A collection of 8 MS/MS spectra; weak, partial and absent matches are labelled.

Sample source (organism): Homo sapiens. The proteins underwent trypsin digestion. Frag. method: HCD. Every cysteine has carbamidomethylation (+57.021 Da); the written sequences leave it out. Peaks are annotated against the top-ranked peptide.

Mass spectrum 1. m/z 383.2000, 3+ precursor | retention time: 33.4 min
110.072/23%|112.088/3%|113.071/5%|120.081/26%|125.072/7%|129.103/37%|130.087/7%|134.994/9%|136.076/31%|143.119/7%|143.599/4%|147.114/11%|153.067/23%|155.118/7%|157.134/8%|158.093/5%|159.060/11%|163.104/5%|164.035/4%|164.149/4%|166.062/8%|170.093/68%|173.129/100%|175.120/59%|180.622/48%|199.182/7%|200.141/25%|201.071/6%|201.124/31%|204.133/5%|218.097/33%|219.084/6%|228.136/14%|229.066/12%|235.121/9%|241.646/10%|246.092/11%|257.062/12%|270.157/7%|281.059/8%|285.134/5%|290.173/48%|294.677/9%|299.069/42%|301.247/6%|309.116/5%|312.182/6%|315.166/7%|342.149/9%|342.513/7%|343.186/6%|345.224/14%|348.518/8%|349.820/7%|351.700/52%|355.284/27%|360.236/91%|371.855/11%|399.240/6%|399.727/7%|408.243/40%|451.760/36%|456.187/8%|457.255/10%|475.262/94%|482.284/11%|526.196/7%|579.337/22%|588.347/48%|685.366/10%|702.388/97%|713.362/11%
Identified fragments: {"175.120": "y1", "360.236": "y3", "180.622": "y3++", "475.262": "y4", "588.347": "y5", "294.677": "y5++", "702.388": "y6", "351.700": "y6++", "408.243": "y7++", "451.760": "y8++", "246.092": "b2", "158.093": "y1-NH3", "143.599": "y2-NH3++", "457.255": "y4-H2O", "685.366": "y6-NH3", "343.186": "y6-NH3++", "399.240": "y7-H2O++", "399.727": "y7-NH3++", "229.066": "b2-NH3", "218.097": "a2", "173.129": "internal SL-CO", "200.141": "internal LN-CO", "201.124": "internal SL", "228.136": "internal LN", "315.166": "internal SLN", "112.088": "Imm-R-NH3"}
Proposed sequence: NMSLNIDGKR
Chance of being right: 0.90
Bond coverage: 7 of 9
Protein: GTP-binding protein Di-Ras1 (DIRAS1, O95057)

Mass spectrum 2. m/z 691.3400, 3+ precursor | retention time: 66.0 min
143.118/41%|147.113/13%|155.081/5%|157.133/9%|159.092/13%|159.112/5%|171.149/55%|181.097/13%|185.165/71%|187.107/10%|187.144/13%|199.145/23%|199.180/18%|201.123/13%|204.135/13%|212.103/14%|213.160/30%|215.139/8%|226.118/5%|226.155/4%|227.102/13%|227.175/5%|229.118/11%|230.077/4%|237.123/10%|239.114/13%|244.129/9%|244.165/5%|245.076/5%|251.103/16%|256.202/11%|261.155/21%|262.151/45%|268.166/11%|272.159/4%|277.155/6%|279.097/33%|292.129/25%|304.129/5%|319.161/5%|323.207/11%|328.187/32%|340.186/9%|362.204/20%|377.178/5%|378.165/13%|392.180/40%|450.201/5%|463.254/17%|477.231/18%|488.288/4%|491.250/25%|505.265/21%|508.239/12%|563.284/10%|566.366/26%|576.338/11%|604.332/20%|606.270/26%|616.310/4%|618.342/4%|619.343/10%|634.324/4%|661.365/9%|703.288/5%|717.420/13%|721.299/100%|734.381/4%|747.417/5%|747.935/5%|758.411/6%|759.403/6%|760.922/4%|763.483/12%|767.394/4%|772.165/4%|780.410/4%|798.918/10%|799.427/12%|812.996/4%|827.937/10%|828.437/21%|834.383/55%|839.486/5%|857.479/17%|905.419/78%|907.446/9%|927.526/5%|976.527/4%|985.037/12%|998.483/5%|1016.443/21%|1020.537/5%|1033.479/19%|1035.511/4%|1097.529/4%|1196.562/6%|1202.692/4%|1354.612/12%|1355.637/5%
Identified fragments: {"147.113": "y1", "261.155": "y2", "362.204": "y3", "477.231": "y4", "606.270": "y5", "721.299": "y6", "834.383": "y7", "905.419": "y8", "1033.479": "y9", "1354.612": "y12", "213.160": "b2", "328.187": "b3", "491.250": "b4", "604.332": "b5", "717.420": "b6", "244.129": "y2-NH3", "703.288": "y6-H2O", "1016.443": "y9-NH3", "508.239": "y9-H2O++", "857.479": "b8-H2O", "1020.537": "b9-H2O", "185.165": "a2", "463.254": "a4", "576.338": "a5", "199.180": "internal IL-CO", "201.123": "internal ID-CO", "227.175": "internal IL", "229.118": "internal ID", "245.076": "internal DE", "251.103": "internal DY-CO", "272.159": "internal LGT", "277.155": "internal YI", "279.097": "internal DY", "292.129": "internal YQ", "378.165": "internal VDY", "392.180": "internal DYI", "450.201": "internal GTYQ", "505.265": "internal DYIL"}
Proposed sequence: LVDYILGTYQAIDEDTNK picked at isotope +1
Chance of being right: 0.90
Bond coverage: 14 of 17
Protein: Desmoglein-3 (DSG3, P32926)

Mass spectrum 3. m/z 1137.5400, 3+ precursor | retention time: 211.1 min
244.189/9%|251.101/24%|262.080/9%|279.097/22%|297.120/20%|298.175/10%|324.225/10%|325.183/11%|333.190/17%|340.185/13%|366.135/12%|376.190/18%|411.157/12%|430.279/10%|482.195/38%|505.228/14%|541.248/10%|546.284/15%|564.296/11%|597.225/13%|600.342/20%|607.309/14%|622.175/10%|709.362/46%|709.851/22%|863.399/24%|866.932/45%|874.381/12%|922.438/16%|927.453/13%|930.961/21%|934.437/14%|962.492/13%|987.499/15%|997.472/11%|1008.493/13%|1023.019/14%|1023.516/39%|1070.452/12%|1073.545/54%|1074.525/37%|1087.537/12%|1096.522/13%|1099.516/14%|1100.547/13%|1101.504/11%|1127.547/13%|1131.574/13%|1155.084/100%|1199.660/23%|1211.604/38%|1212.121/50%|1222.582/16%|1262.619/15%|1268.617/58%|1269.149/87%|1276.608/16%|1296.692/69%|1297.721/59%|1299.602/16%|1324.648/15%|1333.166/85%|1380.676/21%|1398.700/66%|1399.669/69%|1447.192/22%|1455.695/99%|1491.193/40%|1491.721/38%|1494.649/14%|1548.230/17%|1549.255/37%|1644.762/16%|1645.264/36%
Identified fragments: {"376.190": "y4", "505.228": "y5", "863.399": "y8", "709.362": "y13++", "866.932": "y16++", "930.961": "y17++", "987.499": "y18++", "1023.019": "y19++", "1073.545": "y20++", "1155.084": "y21++", "1211.604": "y22++", "1268.617": "y23++", "1333.166": "y24++", "1398.700": "y25++", "1455.695": "y26++", "1491.193": "y27++", "1548.230": "y28++", "922.438": "y17-NH3++", "1324.648": "y24-NH3++", "1447.192": "y26-NH3++", "297.120": "b3-H2O", "411.157": "b4-H2O", "482.195": "b5-H2O", "597.225": "b6-NH3", "1023.516": "y19++ 13C"}
Proposed sequence: EGQNANMENLYTALQSIDRGEIVNMLEGSGR picked at isotope +1
Chance of being right: 0.75
Alternatives: EGQNAN[Deamidated]MENLYTALQSIDRGEIVNMLEGSGR (0.10)
Protein: Ankyrin-1 (ANK1, P16157)

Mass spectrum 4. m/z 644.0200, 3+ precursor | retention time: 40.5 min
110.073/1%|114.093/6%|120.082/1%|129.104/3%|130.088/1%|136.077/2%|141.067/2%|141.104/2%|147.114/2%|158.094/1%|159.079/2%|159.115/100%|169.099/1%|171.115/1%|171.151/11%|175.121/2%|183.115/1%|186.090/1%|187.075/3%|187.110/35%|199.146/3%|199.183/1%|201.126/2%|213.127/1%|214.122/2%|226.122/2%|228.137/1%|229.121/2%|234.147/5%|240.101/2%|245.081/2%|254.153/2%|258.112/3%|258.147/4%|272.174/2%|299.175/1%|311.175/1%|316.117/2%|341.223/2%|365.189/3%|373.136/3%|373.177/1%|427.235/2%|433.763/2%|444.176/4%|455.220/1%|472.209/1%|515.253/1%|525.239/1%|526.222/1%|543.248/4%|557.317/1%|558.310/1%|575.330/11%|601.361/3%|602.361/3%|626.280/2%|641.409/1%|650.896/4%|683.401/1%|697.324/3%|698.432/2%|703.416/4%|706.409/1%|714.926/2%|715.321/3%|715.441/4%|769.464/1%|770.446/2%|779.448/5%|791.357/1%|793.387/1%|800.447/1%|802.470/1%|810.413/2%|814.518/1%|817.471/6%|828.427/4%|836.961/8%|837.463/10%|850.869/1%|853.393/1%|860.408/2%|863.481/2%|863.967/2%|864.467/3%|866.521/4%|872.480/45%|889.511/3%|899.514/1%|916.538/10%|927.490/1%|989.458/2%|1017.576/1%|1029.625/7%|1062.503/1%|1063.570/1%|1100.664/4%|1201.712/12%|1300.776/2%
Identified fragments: {"147.114": "y1", "234.147": "y2", "365.189": "y3", "575.330": "y5", "817.471": "y7", "916.538": "y8", "1029.625": "y9", "1100.664": "y10", "1201.712": "y11", "601.361": "y11++", "1300.776": "y12", "650.896": "y12++", "714.926": "y13++", "779.448": "y14++", "836.961": "y15++", "558.310": "y15+++", "872.480": "y16++", "187.110": "b2", "258.147": "b3", "373.177": "b4", "129.104": "y1-H2O", "130.088": "y1-NH3", "557.317": "y5-H2O", "800.447": "y7-NH3", "899.514": "y8-NH3", "706.409": "y13-NH3++", "770.446": "y14-H2O++", "863.481": "y16-H2O++", "863.967": "y16-NH3++", "169.099": "b2-H2O", "159.115": "a2", "159.079": "internal AD-CO", "171.115": "internal VA", "183.115": "internal VT-H2O", "187.075": "internal AD", "201.126": "internal VT", "214.122": "internal VN", "228.137": "internal QV", "240.101": "internal EQ-H2O", "245.081": "internal DE", "258.112": "internal EQ", "316.117": "internal ADE", "444.176": "internal ADEQ", "472.209": "internal DEQV", "837.463": "y15++ 13C", "864.467": "y16-NH3++ 13C"}
Proposed sequence: SVADEQVTAIVNKPLMSK
Chance of being right: 0.99
Bond coverage: 14 of 17
Protein: Junctophilin-1 (JPH1, Q9HDC5)

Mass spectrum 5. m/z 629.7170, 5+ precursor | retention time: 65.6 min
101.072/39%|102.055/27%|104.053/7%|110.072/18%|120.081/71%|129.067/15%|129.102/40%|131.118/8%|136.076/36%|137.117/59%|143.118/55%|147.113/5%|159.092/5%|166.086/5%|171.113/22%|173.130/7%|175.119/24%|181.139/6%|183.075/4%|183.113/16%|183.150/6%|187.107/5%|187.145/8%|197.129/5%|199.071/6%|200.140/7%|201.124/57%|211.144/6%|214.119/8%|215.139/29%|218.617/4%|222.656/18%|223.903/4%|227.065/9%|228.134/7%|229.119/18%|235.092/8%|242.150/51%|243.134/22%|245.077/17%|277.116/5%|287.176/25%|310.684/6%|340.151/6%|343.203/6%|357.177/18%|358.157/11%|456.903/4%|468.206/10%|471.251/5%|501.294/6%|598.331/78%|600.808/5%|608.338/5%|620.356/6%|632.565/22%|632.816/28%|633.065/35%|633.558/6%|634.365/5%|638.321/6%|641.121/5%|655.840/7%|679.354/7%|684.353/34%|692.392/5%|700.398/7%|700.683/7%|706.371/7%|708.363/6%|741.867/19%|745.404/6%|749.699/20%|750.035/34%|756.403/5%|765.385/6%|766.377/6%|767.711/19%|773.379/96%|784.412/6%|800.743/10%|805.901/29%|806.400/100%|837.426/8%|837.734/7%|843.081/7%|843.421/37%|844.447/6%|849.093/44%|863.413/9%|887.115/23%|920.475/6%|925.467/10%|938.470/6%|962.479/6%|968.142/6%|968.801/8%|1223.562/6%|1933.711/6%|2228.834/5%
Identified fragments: {"175.119": "y1", "222.656": "y3++", "287.176": "y4++", "501.294": "y8++", "598.331": "y10++", "655.840": "y11++", "684.353": "y12++", "741.867": "y13++", "805.901": "y14++", "863.413": "y15++", "700.683": "y18+++", "749.699": "y19+++", "773.379": "y20+++", "806.400": "y21+++", "849.093": "y22+++", "968.142": "y25+++", "129.067": "b2", "242.150": "b3", "468.206": "b5-H2O", "101.072": "a2", "143.118": "internal GL-CO", "171.113": "internal GL", "173.130": "internal TV-CO", "183.113": "internal TV-H2O", "187.145": "internal IT-CO", "197.129": "internal IT-H2O", "200.140": "internal QV-CO", "201.124": "internal TV", "215.139": "internal IT", "227.065": "internal ED-H2O", "228.134": "internal QV", "229.119": "internal DL", "243.134": "internal LE", "245.077": "internal ED", "357.177": "internal DLQ", "102.055": "Imm-E", "110.072": "Imm-H", "120.081": "Imm-F", "750.035": "y19+++ 13C"}
Proposed sequence: AGLEDLQVAFRAFDQDGDGHITVDELRR picked at isotope +1
Chance of being right: 0.90
Bond coverage: 17 of 27
Protein: Calmodulin-like protein 5 (CALML5, Q9NZT1)

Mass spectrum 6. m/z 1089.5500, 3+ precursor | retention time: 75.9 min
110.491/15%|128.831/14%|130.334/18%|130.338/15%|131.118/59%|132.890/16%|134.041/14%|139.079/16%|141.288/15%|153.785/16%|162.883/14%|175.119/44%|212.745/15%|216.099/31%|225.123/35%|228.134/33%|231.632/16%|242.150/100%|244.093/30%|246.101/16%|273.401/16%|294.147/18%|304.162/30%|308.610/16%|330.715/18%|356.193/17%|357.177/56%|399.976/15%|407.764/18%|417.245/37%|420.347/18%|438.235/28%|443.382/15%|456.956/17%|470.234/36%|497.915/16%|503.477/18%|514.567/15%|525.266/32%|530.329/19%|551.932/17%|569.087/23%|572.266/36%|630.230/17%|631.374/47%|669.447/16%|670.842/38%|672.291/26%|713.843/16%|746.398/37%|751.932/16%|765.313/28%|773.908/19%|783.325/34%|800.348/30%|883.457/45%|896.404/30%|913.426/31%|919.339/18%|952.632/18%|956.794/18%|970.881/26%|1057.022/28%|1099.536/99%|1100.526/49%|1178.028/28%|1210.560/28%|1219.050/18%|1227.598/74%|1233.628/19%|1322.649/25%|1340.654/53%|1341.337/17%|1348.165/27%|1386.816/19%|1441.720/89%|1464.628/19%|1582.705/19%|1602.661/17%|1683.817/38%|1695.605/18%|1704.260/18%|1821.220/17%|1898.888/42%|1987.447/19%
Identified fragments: {"175.119": "y1", "304.162": "y2", "417.245": "y3", "530.329": "y4", "631.374": "y5", "746.398": "y6", "883.457": "y7", "1099.536": "y9", "1227.598": "y10", "1340.654": "y11", "670.842": "y11++", "1441.720": "y12", "1233.628": "y21++", "242.150": "b2", "357.177": "b3", "572.266": "b5", "800.348": "b7", "913.426": "b8", "1210.560": "y10-NH3", "1322.649": "y11-H2O", "225.123": "b2-NH3", "783.325": "b7-NH3", "896.404": "b8-NH3", "216.099": "internal SQ", "228.134": "internal NL", "244.093": "internal QD", "356.193": "internal NLQ", "470.234": "internal QNNL"}
Proposed sequence: LQDSQNNLQINVSELQTLQSEHDTLLER picked at isotope +1
Chance of being right: 0.85
Bond coverage: 16 of 27
Protein: GRIP and coiled-coil domain-containing protein 2 (GCC2, Q8IWJ2)

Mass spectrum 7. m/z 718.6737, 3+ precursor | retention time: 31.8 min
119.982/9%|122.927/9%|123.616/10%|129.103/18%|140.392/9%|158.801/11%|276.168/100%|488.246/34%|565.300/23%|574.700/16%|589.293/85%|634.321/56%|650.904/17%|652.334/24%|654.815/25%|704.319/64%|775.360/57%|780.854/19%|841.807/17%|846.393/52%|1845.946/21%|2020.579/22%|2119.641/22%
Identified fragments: {"276.168": "y2", "488.246": "y4", "589.293": "y5", "704.319": "y6", "775.360": "y7", "846.393": "y8", "565.300": "b5", "652.334": "b6", "654.815": "b13++", "634.321": "b6-H2O"}
Proposed sequence: [Gln->pyro-Glu]-QDKPLSPAGSSQEAADTPDTR
Chance of being right: 0.90
Bond coverage: 8 of 20
Protein: Probable splicing factor YJU2B (YJU2B, P13994)

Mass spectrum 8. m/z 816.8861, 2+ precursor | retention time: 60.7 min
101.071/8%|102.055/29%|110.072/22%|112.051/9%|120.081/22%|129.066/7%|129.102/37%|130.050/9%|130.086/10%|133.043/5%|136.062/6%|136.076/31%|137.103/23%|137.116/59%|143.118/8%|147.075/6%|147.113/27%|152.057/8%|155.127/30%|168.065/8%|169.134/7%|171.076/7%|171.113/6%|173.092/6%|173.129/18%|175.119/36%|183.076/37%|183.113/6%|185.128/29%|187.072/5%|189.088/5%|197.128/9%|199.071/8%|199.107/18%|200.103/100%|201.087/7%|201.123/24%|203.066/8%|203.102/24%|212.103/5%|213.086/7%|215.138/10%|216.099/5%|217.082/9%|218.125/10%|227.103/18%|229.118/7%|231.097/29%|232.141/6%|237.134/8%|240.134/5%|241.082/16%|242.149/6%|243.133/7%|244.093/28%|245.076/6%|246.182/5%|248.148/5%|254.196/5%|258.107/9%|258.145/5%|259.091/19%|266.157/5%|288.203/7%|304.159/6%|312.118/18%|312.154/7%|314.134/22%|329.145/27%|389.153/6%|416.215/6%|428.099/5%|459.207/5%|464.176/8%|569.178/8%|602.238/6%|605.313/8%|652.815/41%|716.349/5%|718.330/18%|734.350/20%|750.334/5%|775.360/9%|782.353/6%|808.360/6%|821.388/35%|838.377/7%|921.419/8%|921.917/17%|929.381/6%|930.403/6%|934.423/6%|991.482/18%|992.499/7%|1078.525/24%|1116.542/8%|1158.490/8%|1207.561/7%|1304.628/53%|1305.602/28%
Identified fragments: {"147.113": "y1", "246.182": "y2", "605.313": "y5", "734.350": "y6", "821.388": "y7", "1078.525": "y10", "1207.561": "y11", "1304.628": "y12", "652.815": "y12++", "200.103": "b2", "329.145": "b3", "129.102": "y1-H2O", "130.086": "y1-NH3", "716.349": "y6-H2O", "183.076": "b2-NH3", "312.118": "b3-NH3", "240.134": "internal SGL-H2O", "258.145": "internal SGL", "314.134": "internal PES", "459.207": "internal LSEE", "101.071": "Imm-Q", "102.055": "Imm-E"}
Proposed sequence: AQEPESGLSEETQ[Deamidated]VK
Chance of being right: 0.99
Bond coverage: 9 of 14
Protein: DNA-dependent protein kinase catalytic subunit (PRKDC, P78527)